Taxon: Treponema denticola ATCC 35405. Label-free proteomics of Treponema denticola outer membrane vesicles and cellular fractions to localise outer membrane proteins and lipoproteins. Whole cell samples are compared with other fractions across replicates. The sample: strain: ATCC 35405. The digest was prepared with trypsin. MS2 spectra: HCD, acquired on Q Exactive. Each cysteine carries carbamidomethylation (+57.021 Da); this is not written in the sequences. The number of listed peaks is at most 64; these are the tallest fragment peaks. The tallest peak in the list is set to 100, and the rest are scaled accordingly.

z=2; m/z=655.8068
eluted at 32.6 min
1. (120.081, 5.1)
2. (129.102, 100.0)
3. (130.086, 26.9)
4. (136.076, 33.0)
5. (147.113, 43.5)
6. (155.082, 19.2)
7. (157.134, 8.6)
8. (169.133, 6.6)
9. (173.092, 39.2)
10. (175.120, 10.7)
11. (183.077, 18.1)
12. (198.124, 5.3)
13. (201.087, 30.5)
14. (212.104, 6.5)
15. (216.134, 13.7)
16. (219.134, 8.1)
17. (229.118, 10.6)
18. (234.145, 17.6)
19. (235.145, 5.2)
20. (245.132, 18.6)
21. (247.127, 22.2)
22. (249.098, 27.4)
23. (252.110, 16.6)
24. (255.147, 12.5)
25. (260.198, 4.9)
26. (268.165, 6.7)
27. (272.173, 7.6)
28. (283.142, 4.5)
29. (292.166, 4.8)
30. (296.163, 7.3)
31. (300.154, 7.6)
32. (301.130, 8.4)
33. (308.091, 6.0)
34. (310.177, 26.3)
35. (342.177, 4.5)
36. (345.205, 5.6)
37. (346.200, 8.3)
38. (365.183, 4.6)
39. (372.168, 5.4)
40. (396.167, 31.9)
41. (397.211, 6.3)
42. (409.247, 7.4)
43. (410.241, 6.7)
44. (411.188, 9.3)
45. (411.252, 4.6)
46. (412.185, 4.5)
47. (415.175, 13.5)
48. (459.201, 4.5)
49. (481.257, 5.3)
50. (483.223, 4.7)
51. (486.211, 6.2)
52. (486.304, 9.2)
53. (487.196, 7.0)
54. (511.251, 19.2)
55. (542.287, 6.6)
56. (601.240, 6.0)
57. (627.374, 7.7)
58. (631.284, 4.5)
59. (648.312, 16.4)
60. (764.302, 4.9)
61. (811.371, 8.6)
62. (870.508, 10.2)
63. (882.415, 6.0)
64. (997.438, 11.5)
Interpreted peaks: y1 at 147.113; y2 at 234.145; y3 at 397.211; y4 at 511.251; y5 at 648.312; y6 at 811.371; y7 at 882.415; y8 at 997.438; b2 at 201.087; y1-H2O at 129.102; y1-NH3 at 130.086; y2-H2O at 216.134; y5-NH3 at 631.284; b2-H2O at 183.077; b3-H2O at 296.163; b4-H2O at 411.188; a2 at 173.092; int(ALD) at 300.154; int(AYH) at 372.168; int(YHN) at 415.175; int(AYHN) at 486.211; int(DAYH) at 487.196; immonium Y at 136.076
Suggested sequence: EALDAYHNYSK
Probability correct: 0.99
PTMs: none | Elemental formula: C58H83N15O20 | Explained intensity: 54% | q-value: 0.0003 | Protein match: Phosphohexose mutase family protein (TDE_0864, Q73PD5) | Organism: Treponema denticola | Neutral mass: 1309.599 Da | Residues the ladder does not order: E1-A2